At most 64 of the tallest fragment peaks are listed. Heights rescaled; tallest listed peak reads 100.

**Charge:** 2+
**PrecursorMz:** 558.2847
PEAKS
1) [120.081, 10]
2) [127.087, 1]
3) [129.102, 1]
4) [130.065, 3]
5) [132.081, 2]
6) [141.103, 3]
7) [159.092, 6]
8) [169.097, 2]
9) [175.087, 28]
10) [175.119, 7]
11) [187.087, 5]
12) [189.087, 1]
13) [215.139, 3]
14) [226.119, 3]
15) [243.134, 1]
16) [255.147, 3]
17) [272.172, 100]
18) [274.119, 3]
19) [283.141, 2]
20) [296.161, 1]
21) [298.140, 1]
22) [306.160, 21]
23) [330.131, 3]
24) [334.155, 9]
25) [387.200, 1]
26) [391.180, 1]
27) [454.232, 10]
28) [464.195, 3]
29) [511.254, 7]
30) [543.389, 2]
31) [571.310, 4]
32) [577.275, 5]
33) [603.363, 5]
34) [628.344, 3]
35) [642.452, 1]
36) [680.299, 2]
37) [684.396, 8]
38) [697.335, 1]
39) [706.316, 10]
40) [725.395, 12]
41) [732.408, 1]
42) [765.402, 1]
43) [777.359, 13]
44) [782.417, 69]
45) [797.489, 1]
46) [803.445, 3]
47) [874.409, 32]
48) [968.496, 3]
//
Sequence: FWGPQIDPR
Estimated confidence: near certain
Chemical formula: C53H74N14O13
Intensity explained: 62%
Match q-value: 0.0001
Peak identities: 272.172 y_2 | 782.417 y_7 | 306.160 a_2 | 725.395 y_6 | 454.232 internal PQID | 120.081 imm(F) | 334.155 b_2 | 175.119 y_1 | 159.092 imm(W) | 968.496 y_8 | 226.119 internal PQ | 628.344 y_5 | 255.147 y_2-17 | 283.141 internal GPQ | 387.200 y_3 | 391.180 b_3

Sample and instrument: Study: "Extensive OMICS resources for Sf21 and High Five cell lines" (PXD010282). The study covers Spodoptera frugiperda and Trichoplusia ni. Protein digestion was performed with trypsin. The software merged each recognised isotope cluster into one peak at charge 1.